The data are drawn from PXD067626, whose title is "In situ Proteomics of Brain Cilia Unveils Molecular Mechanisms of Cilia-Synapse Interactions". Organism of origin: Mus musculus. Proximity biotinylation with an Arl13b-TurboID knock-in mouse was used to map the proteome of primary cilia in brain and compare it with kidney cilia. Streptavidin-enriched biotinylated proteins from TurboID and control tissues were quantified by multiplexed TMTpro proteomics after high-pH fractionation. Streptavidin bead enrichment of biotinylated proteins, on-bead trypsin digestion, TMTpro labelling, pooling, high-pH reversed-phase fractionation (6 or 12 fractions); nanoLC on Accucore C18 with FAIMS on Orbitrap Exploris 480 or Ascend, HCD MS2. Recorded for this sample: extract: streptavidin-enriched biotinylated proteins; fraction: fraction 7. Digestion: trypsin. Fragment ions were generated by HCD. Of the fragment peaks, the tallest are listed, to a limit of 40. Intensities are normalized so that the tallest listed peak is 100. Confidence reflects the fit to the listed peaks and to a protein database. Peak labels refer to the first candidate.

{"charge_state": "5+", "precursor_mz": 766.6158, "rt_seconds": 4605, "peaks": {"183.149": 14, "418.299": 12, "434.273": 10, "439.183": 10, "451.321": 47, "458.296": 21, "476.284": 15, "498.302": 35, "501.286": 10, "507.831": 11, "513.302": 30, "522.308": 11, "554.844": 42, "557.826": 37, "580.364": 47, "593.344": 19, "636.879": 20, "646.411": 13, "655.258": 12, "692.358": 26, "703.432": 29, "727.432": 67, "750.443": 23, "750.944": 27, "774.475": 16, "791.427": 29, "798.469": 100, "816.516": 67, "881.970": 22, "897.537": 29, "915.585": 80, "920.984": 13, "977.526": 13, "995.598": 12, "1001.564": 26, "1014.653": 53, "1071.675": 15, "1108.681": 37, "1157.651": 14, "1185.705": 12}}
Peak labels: 554.844 -> b7^2, 1108.681 -> b7, 498.302 -> b6^2, 791.427 -> y7, 1001.564 -> y9, 692.358 -> y6, 881.970 -> b13^2, 476.284 -> y4, 1157.651 -> y11, 920.984 -> y17^2, 977.526 -> y18^2, 995.598 -> b6, 655.258 -> PPEDSE internal, 418.299 -> b1, 439.183 -> PPED internal, 434.273 -> b5^2, 501.286 -> y9^2
Putative IDs:
  (+304.21)-LIQHAQIPPEDSEIITNM(+15.99)AHLGVPIVTDSTLR | 90%
PTMs: a TMTpro tag on the N-terminus and oxidation on M18
Molecular formula: C162[13C]7H279N43[15N]2O53S
Calculated monoisotopic mass: 3828.0416 Da
Mass error: +0.3 ppm
Share of listed intensity explained: 30%
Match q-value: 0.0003
Protein: Syntaxin-binding protein 1 (Stxbp1, O08599)
Position in protein: 426-457